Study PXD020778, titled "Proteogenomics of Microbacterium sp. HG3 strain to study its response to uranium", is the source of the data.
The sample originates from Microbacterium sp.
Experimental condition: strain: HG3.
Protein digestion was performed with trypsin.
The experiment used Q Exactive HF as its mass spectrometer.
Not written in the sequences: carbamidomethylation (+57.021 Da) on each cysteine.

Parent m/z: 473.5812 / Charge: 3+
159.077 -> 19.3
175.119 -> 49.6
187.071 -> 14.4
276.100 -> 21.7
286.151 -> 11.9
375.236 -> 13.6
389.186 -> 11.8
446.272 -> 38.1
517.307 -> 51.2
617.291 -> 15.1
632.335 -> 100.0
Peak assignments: 175.119 [y1] | 375.236 [y3] | 446.272 [y4] | 517.307 [y5] | 632.335 [y6] | 276.100 [b2] | 389.186 [b3] | 617.291 [b5] | 159.077 [int(AS)] | 187.071 [int(DA)]
Ranked matches:
1. M[Oxidation]QILDAVDAASLR - firm
Modified residues: oxidation on M1 | Monoisotopic mass: 1417.7235 Da | Share of listed intensity explained: 97% | Bonds covered: 8 of 12 | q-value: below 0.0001 | Observed mass: 1417.722 Da | Order not shown by the fragments: M1-Q2, L4-D5, A6-V7, S11-L12